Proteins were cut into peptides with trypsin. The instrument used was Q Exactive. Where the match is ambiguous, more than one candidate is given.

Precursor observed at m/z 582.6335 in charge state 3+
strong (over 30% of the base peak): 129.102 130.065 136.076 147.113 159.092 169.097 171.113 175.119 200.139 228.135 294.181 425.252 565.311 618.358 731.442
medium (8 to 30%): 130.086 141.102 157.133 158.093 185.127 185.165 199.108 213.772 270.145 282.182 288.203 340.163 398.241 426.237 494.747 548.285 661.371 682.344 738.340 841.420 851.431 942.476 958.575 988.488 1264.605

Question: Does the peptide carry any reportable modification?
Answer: No.

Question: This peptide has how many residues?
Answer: The peptide is 15 residues long.

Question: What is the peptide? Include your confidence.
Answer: TPALVFEHINNTDFK
Confidence: almost certain

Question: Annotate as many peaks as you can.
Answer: 147.113 y1 | 294.181 y2 | 738.340 y6 | 851.431 y7 | 988.488 y8 | 494.747 y8++ | 1264.605 y10 | 682.344 y11++ | 199.108 b2 | 270.145 b3 | 129.102 y1-H2O | 130.086 y1-NH3 | 171.113 a2 | 282.182 int PAL

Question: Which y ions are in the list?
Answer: y1, y2, y6, y7, y8, y10 and y11.

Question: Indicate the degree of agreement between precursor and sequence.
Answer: Using the theoretical m/z of 582.6334, one obtains an error of +0.1 ppm.